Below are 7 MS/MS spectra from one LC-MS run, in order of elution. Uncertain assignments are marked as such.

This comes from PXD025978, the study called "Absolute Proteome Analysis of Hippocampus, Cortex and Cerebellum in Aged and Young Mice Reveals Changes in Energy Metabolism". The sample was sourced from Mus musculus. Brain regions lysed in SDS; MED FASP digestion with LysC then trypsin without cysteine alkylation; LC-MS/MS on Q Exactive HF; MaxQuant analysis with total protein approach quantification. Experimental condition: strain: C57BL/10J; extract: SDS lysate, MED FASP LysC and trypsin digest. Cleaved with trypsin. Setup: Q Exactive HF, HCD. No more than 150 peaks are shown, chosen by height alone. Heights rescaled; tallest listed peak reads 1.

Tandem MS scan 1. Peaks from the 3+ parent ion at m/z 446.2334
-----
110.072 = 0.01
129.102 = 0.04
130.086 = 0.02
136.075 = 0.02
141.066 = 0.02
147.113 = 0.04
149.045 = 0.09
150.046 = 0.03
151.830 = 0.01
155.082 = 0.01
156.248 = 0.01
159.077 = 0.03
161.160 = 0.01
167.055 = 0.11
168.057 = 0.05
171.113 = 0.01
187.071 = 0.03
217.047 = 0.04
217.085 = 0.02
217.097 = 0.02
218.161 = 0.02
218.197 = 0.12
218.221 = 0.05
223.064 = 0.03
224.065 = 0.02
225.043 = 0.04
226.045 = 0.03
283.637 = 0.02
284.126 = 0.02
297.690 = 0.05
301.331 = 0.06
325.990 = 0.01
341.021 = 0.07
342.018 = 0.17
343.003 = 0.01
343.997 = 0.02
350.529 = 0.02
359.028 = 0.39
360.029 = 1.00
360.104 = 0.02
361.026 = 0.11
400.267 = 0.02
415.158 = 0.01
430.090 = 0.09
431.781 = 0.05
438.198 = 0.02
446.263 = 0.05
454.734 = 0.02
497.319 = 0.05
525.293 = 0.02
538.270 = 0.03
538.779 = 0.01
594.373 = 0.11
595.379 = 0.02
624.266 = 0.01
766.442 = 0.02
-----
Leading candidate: ADTPGEATPPPRK
Reliability: 90%
Alternative assignments: none
Assignments:
129.102	y1-H2O
130.086	y1-NH3
147.113	y1
159.077	a2
187.071	b2
297.690	y5^2
350.529	y10^3
400.267	y3
497.319	y4
525.293	y10^2
594.373	y5
595.379	y5 13C
624.266	b7-H2O

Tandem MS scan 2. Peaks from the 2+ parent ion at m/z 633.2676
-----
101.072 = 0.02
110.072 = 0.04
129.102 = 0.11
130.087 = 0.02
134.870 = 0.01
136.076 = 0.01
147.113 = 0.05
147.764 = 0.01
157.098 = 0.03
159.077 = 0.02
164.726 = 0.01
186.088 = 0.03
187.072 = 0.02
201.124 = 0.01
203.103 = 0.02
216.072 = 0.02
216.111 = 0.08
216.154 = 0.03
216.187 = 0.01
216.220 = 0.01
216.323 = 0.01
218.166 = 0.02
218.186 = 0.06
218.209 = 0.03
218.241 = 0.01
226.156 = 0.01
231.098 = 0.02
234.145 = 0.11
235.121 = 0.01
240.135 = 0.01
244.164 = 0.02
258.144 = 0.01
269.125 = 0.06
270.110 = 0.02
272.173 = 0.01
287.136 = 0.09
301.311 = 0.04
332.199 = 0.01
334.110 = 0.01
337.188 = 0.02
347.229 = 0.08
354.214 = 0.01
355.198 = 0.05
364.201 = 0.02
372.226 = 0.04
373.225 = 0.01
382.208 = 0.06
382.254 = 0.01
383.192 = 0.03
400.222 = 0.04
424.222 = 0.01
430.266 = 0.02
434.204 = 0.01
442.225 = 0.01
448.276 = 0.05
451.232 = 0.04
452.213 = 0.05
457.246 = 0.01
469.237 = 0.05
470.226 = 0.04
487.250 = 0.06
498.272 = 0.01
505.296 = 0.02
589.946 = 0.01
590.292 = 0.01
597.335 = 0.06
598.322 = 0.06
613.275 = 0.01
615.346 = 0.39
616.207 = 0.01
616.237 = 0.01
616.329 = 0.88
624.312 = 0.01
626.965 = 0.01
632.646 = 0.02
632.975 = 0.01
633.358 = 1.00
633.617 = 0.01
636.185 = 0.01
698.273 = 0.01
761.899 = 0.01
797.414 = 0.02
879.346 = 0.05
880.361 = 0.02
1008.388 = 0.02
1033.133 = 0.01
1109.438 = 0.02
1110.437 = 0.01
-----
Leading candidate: GVTECYECHPK
Reliability: 85%
Alternative assignments: none of these (15%)
Assignments:
110.072	imm H
129.102	a2
130.087	y1-NH3
136.076	imm Y
147.113	y1
157.098	b2
226.156	y2-H2O
240.135	b3-H2O
244.164	y2
258.144	b3
364.201	y3-NH3
613.275	y5
879.346	y7
1008.388	y8
1109.438	y9
1110.437	y9 13C

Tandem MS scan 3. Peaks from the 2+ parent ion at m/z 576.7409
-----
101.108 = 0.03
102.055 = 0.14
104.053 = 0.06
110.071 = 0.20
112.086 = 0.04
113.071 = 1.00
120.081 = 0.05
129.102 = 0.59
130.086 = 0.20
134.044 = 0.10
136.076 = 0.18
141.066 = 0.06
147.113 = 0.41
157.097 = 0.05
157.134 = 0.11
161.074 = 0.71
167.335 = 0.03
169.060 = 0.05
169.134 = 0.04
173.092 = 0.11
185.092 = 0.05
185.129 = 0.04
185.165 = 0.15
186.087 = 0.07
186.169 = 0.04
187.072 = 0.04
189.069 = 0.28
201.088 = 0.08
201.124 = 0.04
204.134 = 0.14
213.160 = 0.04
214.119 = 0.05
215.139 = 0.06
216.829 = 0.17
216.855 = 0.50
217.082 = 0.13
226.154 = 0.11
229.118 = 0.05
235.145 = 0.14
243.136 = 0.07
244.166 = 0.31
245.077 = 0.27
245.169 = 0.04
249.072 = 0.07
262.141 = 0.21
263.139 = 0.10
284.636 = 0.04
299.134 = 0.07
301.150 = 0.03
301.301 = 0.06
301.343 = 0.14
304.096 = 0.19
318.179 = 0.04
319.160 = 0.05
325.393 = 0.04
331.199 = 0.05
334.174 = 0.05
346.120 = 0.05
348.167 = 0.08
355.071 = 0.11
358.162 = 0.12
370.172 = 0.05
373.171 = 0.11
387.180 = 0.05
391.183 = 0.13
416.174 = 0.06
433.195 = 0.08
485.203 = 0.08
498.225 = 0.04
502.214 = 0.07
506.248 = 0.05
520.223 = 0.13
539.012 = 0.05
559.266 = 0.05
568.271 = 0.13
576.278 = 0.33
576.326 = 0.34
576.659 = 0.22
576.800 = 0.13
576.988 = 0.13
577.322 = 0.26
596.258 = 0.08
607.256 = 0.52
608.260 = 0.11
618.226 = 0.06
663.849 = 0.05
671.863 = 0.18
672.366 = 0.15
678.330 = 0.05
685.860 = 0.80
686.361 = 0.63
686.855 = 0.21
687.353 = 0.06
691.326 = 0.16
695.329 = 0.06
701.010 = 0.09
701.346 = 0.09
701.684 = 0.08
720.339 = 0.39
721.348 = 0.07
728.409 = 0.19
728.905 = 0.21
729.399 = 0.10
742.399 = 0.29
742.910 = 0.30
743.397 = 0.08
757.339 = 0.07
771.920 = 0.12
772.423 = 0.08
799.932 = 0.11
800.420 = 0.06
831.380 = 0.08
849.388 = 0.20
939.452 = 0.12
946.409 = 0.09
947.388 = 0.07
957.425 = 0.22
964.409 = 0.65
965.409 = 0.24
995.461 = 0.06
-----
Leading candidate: GMDELSEEDK
Reliability: 99%
Alternative assignments: none
Assignments:
101.108	imm K
102.055	imm E
104.053	imm M
129.102	y1-H2O
130.086	y1-NH3
147.113	y1
161.074	a2
189.069	b2
262.141	y2
304.096	b3
358.162	int DEL
373.171	y3-H2O
391.183	y3
502.214	y4-H2O
520.223	y4
607.256	y5
608.260	y5 13C
720.339	y6
721.348	y6 13C
831.380	y7-H2O
849.388	y7
946.409	y8-H2O
947.388	y8-NH3
964.409	y8
965.409	y8 13C

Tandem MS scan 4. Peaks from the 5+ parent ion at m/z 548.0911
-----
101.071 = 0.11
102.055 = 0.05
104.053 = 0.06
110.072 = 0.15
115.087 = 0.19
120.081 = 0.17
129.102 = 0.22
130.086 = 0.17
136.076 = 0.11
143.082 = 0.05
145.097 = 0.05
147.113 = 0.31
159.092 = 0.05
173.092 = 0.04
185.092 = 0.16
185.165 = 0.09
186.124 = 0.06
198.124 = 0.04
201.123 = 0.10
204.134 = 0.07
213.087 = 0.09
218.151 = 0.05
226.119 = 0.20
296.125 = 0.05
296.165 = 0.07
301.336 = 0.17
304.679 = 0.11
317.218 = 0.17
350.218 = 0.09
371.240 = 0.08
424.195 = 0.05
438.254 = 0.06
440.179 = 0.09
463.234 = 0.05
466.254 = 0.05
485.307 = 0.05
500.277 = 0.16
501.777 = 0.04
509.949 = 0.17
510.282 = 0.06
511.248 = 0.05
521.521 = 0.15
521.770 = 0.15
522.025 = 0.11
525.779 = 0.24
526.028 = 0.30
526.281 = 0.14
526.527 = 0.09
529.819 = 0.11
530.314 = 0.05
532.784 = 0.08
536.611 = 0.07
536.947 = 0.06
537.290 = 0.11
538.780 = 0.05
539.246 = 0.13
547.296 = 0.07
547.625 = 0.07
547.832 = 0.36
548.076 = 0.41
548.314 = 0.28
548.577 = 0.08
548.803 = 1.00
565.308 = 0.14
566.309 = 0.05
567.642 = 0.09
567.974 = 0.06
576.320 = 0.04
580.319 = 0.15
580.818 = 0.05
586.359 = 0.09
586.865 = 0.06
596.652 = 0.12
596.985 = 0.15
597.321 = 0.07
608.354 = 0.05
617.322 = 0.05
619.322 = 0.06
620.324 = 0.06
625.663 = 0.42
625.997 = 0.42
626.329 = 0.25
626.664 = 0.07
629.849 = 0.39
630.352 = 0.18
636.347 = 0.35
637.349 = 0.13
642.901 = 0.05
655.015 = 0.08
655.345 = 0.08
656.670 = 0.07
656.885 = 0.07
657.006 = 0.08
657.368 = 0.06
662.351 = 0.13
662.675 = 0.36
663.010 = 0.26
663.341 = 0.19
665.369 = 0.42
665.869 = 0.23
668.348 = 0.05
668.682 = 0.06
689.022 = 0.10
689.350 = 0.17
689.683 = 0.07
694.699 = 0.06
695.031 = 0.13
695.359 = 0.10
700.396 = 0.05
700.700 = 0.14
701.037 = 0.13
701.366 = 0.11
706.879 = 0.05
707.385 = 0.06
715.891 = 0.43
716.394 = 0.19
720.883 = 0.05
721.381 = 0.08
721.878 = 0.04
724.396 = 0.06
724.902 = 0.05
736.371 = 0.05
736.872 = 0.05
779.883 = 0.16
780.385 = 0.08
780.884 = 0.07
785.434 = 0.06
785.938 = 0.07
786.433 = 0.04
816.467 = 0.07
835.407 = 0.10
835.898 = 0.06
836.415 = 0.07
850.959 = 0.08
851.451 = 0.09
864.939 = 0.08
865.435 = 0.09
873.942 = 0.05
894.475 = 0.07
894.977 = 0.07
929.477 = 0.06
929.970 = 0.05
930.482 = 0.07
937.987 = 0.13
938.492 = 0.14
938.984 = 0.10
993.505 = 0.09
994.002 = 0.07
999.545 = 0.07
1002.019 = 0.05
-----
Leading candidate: VLHSQAPQSSMQEVRQVIREDLGK picked at isotope +1
Reliability: 99%
Alternative assignments: none
Assignments:
101.071	imm Q
102.055	imm E
104.053	imm M
110.072	imm H
129.102	y1-H2O
130.086	y1-NH3
147.113	y1
185.165	a2
186.124	y2-H2O
204.134	y2
317.218	y3
350.218	b3
424.195	int HSQA
565.308	b5
566.309	b5 13C
567.642	y14^3
567.974	y14^3 13C
596.652	y15^3
596.985	y15^3 13C
597.321	y15^3 13C2
608.354	a6
619.322	b6-NH3
620.324	b6-NH3 13C
625.663	y16^3
625.997	y16^3 13C
626.329	y16^3 13C2
626.664	y16^3 13C3
636.347	b6
637.349	b6 13C
656.885	y11^2
668.348	y17^3
668.682	y17^3 13C
700.700	y18^3
701.037	y18^3 13C
701.366	y18^3 13C2
785.434	y13^2
785.938	y13^2 13C
786.433	y13^2 13C2
850.959	y14^2
894.475	y15^2
894.977	y15^2 13C
929.477	y16-NH3^2
930.482	b9-H2O
937.987	y16^2
938.492	y16^2 13C
993.505	y17-NH3^2
994.002	y17-NH3^2 13C
1002.019	y17^2

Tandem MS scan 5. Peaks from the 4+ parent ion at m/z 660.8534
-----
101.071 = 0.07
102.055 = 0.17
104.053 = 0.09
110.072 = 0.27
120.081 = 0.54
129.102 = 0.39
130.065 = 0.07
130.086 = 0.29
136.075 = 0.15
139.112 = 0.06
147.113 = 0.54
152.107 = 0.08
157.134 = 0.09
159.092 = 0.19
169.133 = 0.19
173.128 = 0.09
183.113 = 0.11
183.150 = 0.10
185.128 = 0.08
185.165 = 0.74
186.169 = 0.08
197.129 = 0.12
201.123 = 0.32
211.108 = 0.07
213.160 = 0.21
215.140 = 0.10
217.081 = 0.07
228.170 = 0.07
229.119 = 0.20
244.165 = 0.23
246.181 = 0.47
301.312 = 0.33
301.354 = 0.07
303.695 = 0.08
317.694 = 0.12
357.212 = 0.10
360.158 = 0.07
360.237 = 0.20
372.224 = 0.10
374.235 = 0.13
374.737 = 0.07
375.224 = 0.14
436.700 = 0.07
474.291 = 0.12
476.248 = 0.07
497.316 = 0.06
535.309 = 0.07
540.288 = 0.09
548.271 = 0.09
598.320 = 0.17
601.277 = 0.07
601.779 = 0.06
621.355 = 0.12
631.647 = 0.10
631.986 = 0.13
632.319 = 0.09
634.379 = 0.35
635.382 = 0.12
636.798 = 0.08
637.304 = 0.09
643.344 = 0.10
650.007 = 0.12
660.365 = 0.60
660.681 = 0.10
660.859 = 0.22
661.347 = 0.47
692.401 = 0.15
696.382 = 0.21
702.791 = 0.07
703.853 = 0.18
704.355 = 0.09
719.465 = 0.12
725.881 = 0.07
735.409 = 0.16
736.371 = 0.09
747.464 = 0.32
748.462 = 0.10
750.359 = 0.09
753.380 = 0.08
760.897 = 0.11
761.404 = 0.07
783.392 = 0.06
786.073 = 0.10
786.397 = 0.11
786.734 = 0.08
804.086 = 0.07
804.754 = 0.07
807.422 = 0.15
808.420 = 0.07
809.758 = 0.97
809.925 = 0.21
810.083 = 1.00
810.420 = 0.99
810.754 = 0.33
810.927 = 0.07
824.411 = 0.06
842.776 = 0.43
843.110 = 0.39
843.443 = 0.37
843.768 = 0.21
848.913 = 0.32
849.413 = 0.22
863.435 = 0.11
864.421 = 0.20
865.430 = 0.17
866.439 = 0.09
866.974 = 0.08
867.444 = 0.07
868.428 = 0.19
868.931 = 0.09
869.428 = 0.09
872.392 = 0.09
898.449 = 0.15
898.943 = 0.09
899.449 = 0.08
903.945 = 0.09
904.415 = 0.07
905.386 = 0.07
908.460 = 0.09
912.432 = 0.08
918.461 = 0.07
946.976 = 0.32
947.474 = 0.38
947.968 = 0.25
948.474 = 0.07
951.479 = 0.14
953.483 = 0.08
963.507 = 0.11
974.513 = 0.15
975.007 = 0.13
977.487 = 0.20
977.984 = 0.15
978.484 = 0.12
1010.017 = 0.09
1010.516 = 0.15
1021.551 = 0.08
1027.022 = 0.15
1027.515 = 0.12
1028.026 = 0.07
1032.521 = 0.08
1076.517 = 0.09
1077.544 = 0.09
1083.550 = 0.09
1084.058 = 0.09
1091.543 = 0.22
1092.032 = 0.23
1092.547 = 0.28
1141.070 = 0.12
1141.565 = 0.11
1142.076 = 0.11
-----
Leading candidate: IVAGRHLPVMDRASDLTDAFVEVK picked at isotope +1
Reliability: 99%
Alternative assignments: none
Assignments:
102.055	imm E
104.053	imm M
110.072	imm H
120.081	imm F
129.102	y1-H2O
130.086	y1-NH3
147.113	y1
169.133	int PV-CO
185.165	a2
186.169	a2 13C
197.129	int PV
201.123	int DL-CO
213.160	b2
215.140	int LT
217.081	int TD
228.170	y2-H2O
229.119	int DL
246.181	y2
317.694	b6^2
357.212	y3-H2O
374.235	b7^2
374.737	b7^2 13C
375.224	y3
474.291	y4
497.316	b5
540.288	b15^3
621.355	y5
631.647	y17^3
631.986	y17^3 13C
632.319	y17^3 13C2
634.379	b6
635.382	b6 13C
650.007	b18^3
692.401	y6
719.465	a7
725.881	y13^2
747.464	b7
748.462	b7 13C
783.392	y14^2
786.073	y21^3
807.422	y7
808.420	y7 13C
809.758	y22^3
809.925	b15^2
810.420	b15^2 13C
810.927	b15^2 13C2
842.776	y23^3
843.110	y23^3 13C
843.443	y23^3 13C2
848.913	y15^2
849.413	y15^2 13C
898.449	y16^2
898.943	y16^2 13C
899.449	y16^2 13C2
908.460	y8
946.976	y17^2
947.474	y17^2 13C
947.968	y17^2 13C2
948.474	y17^2 13C3
974.513	b18^2
975.007	b18^2 13C
1010.017	b19^2
1010.516	b19^2 13C
1021.551	y9
1083.550	b20^2
1084.058	b20^2 13C

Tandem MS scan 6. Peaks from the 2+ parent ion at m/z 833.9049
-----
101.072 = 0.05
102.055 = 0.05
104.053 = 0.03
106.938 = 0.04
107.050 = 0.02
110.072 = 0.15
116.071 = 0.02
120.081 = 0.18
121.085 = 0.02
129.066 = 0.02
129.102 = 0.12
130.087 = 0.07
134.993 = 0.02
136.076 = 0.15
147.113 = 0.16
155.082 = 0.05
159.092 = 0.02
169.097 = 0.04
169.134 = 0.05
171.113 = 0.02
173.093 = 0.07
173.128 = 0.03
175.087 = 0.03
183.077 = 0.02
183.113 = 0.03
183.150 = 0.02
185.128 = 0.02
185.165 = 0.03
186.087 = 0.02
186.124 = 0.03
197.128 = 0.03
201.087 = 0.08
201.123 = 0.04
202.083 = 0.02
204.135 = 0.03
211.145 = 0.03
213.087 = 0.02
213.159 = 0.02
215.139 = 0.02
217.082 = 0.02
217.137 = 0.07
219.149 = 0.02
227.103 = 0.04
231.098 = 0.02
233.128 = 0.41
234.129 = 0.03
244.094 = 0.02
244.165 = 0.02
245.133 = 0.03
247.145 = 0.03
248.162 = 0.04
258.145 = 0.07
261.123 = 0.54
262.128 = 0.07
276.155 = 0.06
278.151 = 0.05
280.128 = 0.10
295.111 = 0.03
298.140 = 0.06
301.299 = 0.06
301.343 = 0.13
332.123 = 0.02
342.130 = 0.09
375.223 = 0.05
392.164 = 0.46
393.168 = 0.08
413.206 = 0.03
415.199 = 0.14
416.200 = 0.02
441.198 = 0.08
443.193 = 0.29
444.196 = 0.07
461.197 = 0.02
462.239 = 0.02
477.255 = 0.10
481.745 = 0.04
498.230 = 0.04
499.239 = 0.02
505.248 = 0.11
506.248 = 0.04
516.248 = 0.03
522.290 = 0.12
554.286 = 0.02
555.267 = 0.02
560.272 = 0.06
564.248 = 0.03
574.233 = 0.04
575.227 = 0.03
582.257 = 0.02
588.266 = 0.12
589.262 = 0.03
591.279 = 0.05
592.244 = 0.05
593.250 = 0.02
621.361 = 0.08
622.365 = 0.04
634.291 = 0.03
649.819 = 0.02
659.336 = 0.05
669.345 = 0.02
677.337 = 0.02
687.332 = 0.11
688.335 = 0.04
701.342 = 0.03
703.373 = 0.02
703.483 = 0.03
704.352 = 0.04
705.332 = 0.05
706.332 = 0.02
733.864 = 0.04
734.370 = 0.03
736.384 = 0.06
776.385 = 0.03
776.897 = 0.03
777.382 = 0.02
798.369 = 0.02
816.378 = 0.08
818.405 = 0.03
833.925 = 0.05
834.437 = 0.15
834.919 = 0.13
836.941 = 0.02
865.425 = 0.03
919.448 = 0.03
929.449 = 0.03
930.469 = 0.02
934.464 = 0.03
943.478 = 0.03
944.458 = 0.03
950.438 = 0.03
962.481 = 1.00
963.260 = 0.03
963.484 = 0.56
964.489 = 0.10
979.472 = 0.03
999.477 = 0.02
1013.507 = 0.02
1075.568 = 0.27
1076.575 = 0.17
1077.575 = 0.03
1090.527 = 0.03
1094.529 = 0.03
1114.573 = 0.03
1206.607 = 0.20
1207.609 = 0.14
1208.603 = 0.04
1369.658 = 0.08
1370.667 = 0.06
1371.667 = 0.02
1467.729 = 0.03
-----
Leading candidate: EAPYMLPEDVFVEK
Reliability: 99%
Alternative assignments: none
Assignments:
102.055	a1
104.053	imm M
120.081	imm F
121.085	imm F 13C
129.102	y1-H2O
130.087	y1-NH3
136.076	imm Y
147.113	y1
169.097	int AP
173.093	a2
183.077	b2-H2O
183.150	int LP-CO
201.087	b2
211.145	int LP
217.137	int ML-CO
219.149	int VF-CO
227.103	int PE
233.128	int PY-CO
234.129	int PY-CO 13C
245.133	int ML
247.145	int VF
258.145	y2-H2O
261.123	int PY
262.128	int PY 13C
276.155	y2
280.128	b3-H2O
295.111	int YM
298.140	b3
342.130	int PED
375.223	y3
392.164	int PYM
393.168	int PYM 13C
441.198	int PEDV
443.193	b4-H2O
444.196	b4-H2O 13C
461.197	b4
481.745	y8^2
505.248	int PYML
506.248	int PYML 13C
522.290	y4
564.248	a5
574.233	b5-H2O
588.266	int PEDVF
592.244	b5
593.250	b5 13C
621.361	y5
622.365	y5 13C
687.332	int PEDVFV
688.335	int PEDVFV 13C
705.332	b6
706.332	b6 13C
733.864	y12^2
734.370	y12^2 13C
736.384	y6
865.425	y7
962.481	y8
963.484	y8 13C
964.489	y8 13C2
1075.568	y9
1076.575	y9 13C
1077.575	y9 13C2
1206.607	y10
1207.609	y10 13C
1208.603	y10 13C2
1369.658	y11
1370.667	y11 13C
1371.667	y11 13C2

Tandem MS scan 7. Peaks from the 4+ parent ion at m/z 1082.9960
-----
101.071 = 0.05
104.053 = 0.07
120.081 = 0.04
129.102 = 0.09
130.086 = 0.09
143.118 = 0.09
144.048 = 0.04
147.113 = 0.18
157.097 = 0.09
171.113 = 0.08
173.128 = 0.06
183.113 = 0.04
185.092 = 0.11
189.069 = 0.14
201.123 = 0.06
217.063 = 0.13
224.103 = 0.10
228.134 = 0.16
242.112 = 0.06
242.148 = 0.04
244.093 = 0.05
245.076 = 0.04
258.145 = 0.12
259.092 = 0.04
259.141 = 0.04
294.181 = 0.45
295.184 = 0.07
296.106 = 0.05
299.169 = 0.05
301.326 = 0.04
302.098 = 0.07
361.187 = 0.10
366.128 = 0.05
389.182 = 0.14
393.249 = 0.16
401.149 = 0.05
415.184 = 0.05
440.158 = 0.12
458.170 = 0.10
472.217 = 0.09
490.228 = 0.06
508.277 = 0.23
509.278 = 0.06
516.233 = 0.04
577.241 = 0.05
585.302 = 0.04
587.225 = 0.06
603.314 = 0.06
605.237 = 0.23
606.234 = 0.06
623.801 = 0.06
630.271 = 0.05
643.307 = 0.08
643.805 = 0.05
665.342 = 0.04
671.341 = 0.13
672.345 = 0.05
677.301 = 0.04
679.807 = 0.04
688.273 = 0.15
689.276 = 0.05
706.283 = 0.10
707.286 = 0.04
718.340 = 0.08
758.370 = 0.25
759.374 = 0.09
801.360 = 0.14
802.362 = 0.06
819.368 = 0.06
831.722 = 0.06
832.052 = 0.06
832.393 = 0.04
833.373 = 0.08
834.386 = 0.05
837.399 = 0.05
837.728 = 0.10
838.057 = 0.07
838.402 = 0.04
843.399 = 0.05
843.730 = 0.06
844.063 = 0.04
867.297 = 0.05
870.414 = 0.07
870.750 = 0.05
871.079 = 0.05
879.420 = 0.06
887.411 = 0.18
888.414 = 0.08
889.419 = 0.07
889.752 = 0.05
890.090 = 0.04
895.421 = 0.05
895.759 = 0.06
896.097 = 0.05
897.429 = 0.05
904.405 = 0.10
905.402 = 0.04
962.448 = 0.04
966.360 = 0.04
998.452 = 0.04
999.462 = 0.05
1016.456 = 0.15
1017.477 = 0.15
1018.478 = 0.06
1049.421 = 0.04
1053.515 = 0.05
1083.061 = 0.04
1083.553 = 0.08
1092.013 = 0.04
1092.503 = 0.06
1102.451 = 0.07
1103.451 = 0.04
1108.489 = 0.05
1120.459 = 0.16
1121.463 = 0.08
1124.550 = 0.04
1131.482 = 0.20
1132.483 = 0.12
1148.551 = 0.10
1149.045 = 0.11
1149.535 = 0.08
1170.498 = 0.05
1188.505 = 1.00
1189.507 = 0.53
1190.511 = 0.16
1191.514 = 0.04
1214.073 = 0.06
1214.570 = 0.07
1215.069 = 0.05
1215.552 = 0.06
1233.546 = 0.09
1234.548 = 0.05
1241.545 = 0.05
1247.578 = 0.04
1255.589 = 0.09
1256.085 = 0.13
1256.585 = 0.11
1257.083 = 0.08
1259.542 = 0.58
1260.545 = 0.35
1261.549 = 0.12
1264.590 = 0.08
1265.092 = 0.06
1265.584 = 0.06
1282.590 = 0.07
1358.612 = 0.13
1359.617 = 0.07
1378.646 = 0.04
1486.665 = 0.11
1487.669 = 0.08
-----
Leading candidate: ARAEAMQEASEAVPSGM[Oxidation]LSVLGQRQSNFSFACLEAQEHCK picked at isotope +2
Reliability: 35%
Alternative assignments: ARAEAMQEASEAVP[Oxidation]SGMLSVLGQRQSNFSFACLEAQEHCK picked at isotope +2 (5%); none of these (60%)
Assignments, taking the likeliest candidate:
101.071	imm Q
104.053	imm M
120.081	imm F
129.102	y1-H2O
130.086	y1-NH3
147.113	y1
516.233	y4
758.370	b7
759.374	b7 13C
887.411	b8
888.414	b8 13C
889.419	b8 13C2
999.462	y17^2
1092.013	y19^2
1131.482	y10
1132.483	y10 13C
1148.551	y20^2
1149.045	y20^2 13C